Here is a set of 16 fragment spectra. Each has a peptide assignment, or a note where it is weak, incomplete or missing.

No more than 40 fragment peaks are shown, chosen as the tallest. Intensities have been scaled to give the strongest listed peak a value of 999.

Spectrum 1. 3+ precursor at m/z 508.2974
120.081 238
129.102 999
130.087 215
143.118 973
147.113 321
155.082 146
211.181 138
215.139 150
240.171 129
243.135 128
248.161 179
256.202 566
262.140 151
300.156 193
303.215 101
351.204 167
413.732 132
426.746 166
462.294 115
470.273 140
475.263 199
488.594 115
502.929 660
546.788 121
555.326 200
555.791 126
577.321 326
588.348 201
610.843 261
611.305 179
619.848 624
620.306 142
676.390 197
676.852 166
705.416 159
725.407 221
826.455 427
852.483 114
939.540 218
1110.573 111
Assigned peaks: no ion series assigned
Peptide call: none found

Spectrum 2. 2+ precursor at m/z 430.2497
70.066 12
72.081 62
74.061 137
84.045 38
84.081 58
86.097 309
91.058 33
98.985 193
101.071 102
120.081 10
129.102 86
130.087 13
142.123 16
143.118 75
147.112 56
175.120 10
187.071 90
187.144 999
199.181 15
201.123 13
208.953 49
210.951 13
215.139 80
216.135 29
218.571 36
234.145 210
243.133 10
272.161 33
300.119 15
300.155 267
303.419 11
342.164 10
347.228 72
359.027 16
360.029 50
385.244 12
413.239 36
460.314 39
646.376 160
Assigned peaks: 147.112: y1; 234.145: y2; 347.228: y3; 460.314: y4; 129.102: y1-H2O; 130.087: y1-NH3; 216.135: y2-H2O; 84.045: immonium E-H2O; 84.081: immonium K-NH3; 86.097: immonium L/I
Peptide call: (ac)-NIEIISK with an M+1 precursor
Estimated probability: 95%
Molecular formula: C38H67N9O13

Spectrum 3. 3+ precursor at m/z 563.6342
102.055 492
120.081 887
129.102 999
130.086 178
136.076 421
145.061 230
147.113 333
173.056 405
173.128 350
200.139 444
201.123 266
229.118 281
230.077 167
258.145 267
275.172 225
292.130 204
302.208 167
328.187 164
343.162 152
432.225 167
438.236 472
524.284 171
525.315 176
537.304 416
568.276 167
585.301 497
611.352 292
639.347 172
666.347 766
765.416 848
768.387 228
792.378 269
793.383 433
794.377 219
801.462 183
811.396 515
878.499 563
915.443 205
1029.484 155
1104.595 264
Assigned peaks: 147.113: y1; 275.172: y2; 438.236: y3; 537.304: y4; 666.347: y5; 765.416: y6; 878.499: y7; 1104.595: y9; 129.102: y1-H2O; 130.086: y1-NH3; 258.145: y2-NH3; 201.123: VE-CO internal; 229.118: VE internal; 292.130: YQ internal; 328.187: VEV internal; 102.055: immonium E; 136.076: immonium Y
Peptide call: (ac)-EGLKN(deam)PEIVEVYQK
Estimated probability: 70%
Also possible: (ac)-EGLKNPEIVEVYQK with an M+1 precursor (prob. 20%)
The 1 Da shift has two readings: isotope or deamidation.

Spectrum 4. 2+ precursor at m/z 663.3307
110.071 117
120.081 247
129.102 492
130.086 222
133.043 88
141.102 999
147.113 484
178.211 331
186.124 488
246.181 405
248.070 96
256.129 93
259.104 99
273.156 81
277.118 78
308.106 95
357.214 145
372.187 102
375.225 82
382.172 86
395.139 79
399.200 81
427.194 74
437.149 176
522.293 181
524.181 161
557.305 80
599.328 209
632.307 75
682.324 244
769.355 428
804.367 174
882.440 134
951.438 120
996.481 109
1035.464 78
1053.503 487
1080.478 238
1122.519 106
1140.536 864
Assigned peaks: no ion series assigned
Peptide call: no peptide assigned

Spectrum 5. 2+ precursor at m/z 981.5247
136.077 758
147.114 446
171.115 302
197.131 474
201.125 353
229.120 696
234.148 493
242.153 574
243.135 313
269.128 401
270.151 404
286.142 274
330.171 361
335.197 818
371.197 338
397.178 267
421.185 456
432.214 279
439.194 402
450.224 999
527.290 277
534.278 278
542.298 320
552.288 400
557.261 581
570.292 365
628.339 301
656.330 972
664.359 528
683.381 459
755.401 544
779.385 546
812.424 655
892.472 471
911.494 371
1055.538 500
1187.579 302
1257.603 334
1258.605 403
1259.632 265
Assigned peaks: no ion series assigned
Peptide call: no peptide assigned

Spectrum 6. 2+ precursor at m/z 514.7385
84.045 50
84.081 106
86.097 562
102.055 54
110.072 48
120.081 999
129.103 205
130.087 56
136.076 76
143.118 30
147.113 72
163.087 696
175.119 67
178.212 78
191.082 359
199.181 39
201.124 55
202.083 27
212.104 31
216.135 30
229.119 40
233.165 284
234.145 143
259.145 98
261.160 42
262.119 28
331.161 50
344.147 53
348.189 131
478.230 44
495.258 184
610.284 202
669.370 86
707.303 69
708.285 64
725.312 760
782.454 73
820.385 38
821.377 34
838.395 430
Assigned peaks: 147.113: y1; 234.145: y2; 348.189: y3; 495.258: y4; 610.284: y5; 725.312: y6; 838.395: y7; 129.103: y1-H2O; 130.087: y1-NH3; 216.135: y2-H2O; 331.161: y3-NH3; 478.230: y4-NH3; 707.303: y6-H2O; 708.285: y6-NH3; 820.385: y7-H2O; 821.377: y7-NH3; 201.124: LD-CO internal; 202.083: NS internal; 229.119: LD internal; 262.119: FN internal; 344.147: LDD internal; 84.081: immonium K-NH3; 86.097: immonium L/I; 120.081: immonium F
Peptide call: (ac)-FLDDFNSK with an M+1 precursor
Estimated probability: 90%
Molecular formula: C47H66N10O16

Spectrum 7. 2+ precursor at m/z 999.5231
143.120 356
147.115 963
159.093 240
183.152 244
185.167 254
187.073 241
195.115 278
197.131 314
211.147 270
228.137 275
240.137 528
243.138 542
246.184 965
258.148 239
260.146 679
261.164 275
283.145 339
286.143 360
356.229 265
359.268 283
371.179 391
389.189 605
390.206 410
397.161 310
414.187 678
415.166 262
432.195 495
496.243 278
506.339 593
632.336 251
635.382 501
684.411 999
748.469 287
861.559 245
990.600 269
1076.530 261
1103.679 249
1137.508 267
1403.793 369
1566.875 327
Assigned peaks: 147.115: y1; 246.184: y2; 359.268: y3; 506.339: y4; 635.382: y5; 748.469: y6; 861.559: y7; 990.600: y8; 1103.679: y9; 1403.793: y12; 1566.875: y13; 390.206: IEF internal
Peptide call: (ac)-MKEYGNEIELIEFIVK with an M+1 precursor
Estimated probability: 90%
Molecular formula: C92H145N19O28S

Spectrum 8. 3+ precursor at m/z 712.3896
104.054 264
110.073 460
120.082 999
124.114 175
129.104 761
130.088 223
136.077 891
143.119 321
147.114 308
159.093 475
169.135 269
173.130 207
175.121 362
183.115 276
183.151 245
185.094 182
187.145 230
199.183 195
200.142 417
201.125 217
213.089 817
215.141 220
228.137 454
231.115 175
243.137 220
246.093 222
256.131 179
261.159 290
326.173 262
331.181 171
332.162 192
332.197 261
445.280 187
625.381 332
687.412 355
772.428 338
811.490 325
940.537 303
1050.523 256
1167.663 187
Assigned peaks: no ion series assigned
Peptide call: no peptide assigned

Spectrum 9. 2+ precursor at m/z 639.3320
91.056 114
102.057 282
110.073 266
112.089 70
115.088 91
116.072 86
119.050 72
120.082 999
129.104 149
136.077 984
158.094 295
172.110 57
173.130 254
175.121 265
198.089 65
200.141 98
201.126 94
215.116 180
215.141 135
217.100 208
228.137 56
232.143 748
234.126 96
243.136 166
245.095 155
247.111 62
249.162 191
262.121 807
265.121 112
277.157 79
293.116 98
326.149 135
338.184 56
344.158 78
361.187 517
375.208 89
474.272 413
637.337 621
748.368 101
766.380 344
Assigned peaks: no ion series assigned
Peptide call: not identified

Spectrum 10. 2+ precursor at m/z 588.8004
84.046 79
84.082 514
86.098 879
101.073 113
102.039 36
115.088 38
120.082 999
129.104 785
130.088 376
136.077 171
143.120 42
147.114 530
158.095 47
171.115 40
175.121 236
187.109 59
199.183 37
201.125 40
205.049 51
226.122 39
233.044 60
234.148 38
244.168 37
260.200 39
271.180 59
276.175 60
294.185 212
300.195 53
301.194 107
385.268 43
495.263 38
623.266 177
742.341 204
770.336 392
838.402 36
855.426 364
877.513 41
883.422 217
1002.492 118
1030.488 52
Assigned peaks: no ion series assigned
Peptide call: none found

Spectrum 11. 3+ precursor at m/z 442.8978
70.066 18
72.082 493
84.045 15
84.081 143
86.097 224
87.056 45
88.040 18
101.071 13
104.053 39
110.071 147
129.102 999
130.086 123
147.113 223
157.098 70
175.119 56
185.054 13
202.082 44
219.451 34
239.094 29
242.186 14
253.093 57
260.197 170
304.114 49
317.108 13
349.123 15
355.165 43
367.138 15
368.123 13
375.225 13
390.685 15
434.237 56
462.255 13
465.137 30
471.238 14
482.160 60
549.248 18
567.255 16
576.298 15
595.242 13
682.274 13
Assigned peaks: no ion series assigned
Peptide call: unidentified

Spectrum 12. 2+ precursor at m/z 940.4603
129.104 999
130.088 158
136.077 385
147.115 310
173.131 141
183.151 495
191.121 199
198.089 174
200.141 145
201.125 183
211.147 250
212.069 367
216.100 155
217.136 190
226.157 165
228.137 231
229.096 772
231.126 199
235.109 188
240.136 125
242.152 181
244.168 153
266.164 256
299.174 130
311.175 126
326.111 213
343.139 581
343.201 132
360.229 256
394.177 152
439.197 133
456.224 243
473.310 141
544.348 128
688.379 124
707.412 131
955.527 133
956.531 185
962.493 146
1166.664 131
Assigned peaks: no ion series assigned
Peptide call: unidentified

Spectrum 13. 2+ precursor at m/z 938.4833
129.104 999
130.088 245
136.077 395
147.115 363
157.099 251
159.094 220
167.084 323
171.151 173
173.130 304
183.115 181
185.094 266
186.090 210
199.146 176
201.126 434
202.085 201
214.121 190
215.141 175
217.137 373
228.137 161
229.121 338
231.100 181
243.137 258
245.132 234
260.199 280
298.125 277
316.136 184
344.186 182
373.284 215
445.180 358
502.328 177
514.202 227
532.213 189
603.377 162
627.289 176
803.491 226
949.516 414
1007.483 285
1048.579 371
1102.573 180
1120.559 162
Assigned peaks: no ion series assigned
Peptide call: unassigned

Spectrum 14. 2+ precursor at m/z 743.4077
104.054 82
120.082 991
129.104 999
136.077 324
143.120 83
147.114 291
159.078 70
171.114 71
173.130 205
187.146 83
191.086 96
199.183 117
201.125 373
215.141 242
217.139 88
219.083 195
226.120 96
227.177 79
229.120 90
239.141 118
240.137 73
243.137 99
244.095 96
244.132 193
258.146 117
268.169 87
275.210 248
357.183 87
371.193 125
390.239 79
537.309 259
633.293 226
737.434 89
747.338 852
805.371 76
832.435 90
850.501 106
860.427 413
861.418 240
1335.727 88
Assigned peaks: no ion series assigned
Peptide call: no peptide assigned

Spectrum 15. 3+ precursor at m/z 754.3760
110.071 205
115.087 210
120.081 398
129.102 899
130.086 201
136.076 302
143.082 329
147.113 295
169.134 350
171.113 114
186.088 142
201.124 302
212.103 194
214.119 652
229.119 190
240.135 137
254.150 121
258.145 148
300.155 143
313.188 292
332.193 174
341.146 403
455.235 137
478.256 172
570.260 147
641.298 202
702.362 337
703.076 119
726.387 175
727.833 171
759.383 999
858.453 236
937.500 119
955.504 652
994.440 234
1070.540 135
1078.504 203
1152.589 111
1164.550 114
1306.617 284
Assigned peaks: no ion series assigned
Peptide call: none found

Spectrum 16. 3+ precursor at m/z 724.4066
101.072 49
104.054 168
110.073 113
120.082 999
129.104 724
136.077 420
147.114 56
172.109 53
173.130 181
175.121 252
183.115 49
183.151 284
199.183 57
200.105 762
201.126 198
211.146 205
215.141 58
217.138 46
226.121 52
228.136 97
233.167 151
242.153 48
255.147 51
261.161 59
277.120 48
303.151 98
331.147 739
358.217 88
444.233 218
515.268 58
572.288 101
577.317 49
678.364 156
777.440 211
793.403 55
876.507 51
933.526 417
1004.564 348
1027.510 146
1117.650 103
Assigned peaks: no ion series assigned
Peptide call: unknown

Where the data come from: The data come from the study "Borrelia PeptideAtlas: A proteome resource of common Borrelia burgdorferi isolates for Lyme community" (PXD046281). Sample origin: Borreliella burgdorferi.